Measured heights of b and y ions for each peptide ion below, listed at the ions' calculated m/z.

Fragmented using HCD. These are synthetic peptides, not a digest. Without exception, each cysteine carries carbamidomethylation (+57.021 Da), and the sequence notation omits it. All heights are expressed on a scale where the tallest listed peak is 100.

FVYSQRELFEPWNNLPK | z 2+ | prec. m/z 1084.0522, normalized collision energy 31
MZ:147.113; height:10; label:y1
MZ:244.166; height:100; label:y2
MZ:247.144; height:5; label:b2
MZ:357.250; height:10; label:y3
MZ:471.293; height:5; label:y4
MZ:585.336; height:10; label:y5
MZ:625.298; height:15; label:b5
MZ:848.910; height:10; label:b13++
MZ:868.468; height:40; label:y7
MZ:905.931; height:10; label:b14++
MZ:910.442; height:5; label:b7
MZ:962.473; height:15; label:b15++
MZ:997.510; height:10; label:y8
MZ:1023.526; height:15; label:b8
MZ:1170.594; height:25; label:b9
MZ:1299.637; height:80; label:b10
MZ:1582.769; height:5; label:b12
MZ:1923.939; height:10; label:b15

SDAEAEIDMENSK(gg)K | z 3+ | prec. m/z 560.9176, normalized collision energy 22
MZ:147.113; height:7; label:y1
MZ:203.066; height:44; label:b2
MZ:274.103; height:16; label:b3
MZ:295.666; height:1; label:y4++
MZ:360.188; height:3; label:y5++
MZ:389.251; height:3; label:y2
MZ:403.146; height:10; label:b4
MZ:425.708; height:6; label:y6++
MZ:474.183; height:5; label:b5
MZ:476.283; height:8; label:y3
MZ:483.221; height:7; label:y7++
MZ:539.763; height:16; label:y8++
MZ:590.326; height:19; label:y4
MZ:603.226; height:13; label:b6
MZ:604.285; height:10; label:y9++
MZ:639.803; height:52; label:y10++
MZ:704.325; height:28; label:y11++
MZ:716.310; height:4; label:b7
MZ:719.368; height:17; label:y5
MZ:739.843; height:100; label:y12++
MZ:797.357; height:13; label:y13++
MZ:831.337; height:10; label:b8
MZ:850.409; height:10; label:y6
MZ:962.377; height:2; label:b9
MZ:965.436; height:20; label:y7
MZ:1078.520; height:8; label:y8
MZ:1207.562; height:2; label:y9

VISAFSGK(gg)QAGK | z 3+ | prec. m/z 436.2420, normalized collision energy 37
MZ:147.113; height:28; label:y1
MZ:204.134; height:32; label:y2
MZ:213.160; height:22; label:b2
MZ:275.171; height:31; label:y3
MZ:323.188; height:8; label:y5++
MZ:403.230; height:35; label:y4
MZ:468.749; height:5; label:y8++
MZ:645.368; height:30; label:y5
MZ:702.389; height:46; label:y6
MZ:789.421; height:100; label:y7
MZ:936.490; height:29; label:y8
MZ:1007.527; height:5; label:y9

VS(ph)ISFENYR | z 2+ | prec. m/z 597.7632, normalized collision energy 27
MZ:175.119; height:3; label:y1
MZ:267.074; height:11; label:b2
MZ:338.182; height:4; label:y2
MZ:364.672; height:3; label:y5++
MZ:408.188; height:7; label:y6++
MZ:452.225; height:13; label:y3
MZ:464.730; height:2; label:y7++
MZ:581.268; height:26; label:y4
MZ:728.336; height:37; label:y5
MZ:815.368; height:100; label:y6
MZ:928.452; height:22; label:y7
MZ:1095.451; height:9; label:y8

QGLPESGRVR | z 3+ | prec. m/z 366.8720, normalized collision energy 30
MZ:175.119; height:8; label:y1
MZ:186.087; height:2; label:b2
MZ:244.159; height:2; label:y4++
MZ:274.187; height:2; label:y2
MZ:287.675; height:29; label:y5++
MZ:299.171; height:2; label:b3
MZ:352.196; height:25; label:y6++
MZ:400.722; height:100; label:y7++
MZ:457.264; height:8; label:y8++
MZ:485.775; height:9; label:y9++
MZ:574.342; height:4; label:y5
MZ:703.385; height:3; label:y6
MZ:800.437; height:2; label:y7

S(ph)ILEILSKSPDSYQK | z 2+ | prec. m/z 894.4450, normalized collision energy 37
MZ:147.113; height:17; label:y1
MZ:275.171; height:18; label:y2
MZ:281.090; height:34; label:b2
MZ:394.174; height:35; label:b3
MZ:438.235; height:16; label:y3
MZ:523.216; height:25; label:b4
MZ:525.267; height:45; label:y4
MZ:576.798; height:10; label:y10++
MZ:633.340; height:6; label:y11++
MZ:636.300; height:5; label:b5
MZ:640.294; height:5; label:y5
MZ:697.862; height:6; label:y12++
MZ:737.346; height:100; label:y6
MZ:754.404; height:9; label:y13++
MZ:824.378; height:77; label:y7
MZ:952.473; height:31; label:y8
MZ:1039.505; height:83; label:y9
MZ:1152.589; height:79; label:y10
MZ:1265.674; height:34; label:y11
MZ:1394.716; height:16; label:y12

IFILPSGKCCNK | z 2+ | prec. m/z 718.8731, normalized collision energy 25
MZ:261.160; height:39; label:b2
MZ:374.244; height:55; label:b3
MZ:475.713; height:18; label:y8++
MZ:487.328; height:13; label:b4
MZ:532.255; height:18; label:y9++
MZ:581.217; height:2; label:y4
MZ:588.797; height:19; label:y10++
MZ:662.331; height:10; label:y11++
MZ:766.333; height:1; label:y6
MZ:853.365; height:4; label:y7
MZ:950.418; height:100; label:y8
MZ:1063.502; height:15; label:y9
MZ:1176.590; height:11; label:b10

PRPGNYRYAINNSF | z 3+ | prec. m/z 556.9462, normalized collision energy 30
MZ:166.086; height:79; label:y1
MZ:253.118; height:33; label:y2
MZ:254.161; height:10; label:b2
MZ:421.225; height:5; label:b7++
MZ:502.757; height:6; label:b8++
MZ:538.275; height:41; label:b9++
MZ:594.817; height:66; label:b10++
MZ:651.839; height:100; label:b11++
MZ:708.860; height:94; label:b12++
MZ:752.376; height:30; label:b13++

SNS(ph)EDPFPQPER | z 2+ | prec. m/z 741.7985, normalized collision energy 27
MZ:175.119; height:20; label:y1
MZ:202.082; height:9; label:b2
MZ:401.214; height:56; label:y3
MZ:435.727; height:7; label:y7++
MZ:493.241; height:4; label:y8++
MZ:529.273; height:5; label:y4
MZ:613.150; height:29; label:b5
MZ:626.326; height:94; label:y5
MZ:773.394; height:6; label:y6
MZ:857.271; height:8; label:b7
MZ:870.447; height:100; label:y7
MZ:985.474; height:21; label:y8
MZ:1082.383; height:5; label:b9
MZ:1114.516; height:7; label:y9
MZ:1281.515; height:6; label:y10

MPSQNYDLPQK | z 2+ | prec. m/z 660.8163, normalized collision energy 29
MZ:147.113; height:13; label:y1
MZ:229.101; height:11; label:b2
MZ:275.171; height:6; label:y2
MZ:316.133; height:9; label:b3
MZ:372.224; height:79; label:y3
MZ:444.191; height:5; label:b4
MZ:485.308; height:36; label:y4
MZ:503.254; height:3; label:y8++
MZ:546.770; height:3; label:y9++
MZ:558.234; height:4; label:b5
MZ:595.296; height:100; label:y10++
MZ:600.335; height:10; label:y5
MZ:721.297; height:4; label:b6
MZ:763.398; height:15; label:y6
MZ:836.324; height:21; label:b7
MZ:877.441; height:27; label:y7
MZ:949.408; height:13; label:b8
MZ:1005.500; height:13; label:y8
MZ:1092.532; height:43; label:y9
MZ:1189.585; height:22; label:y10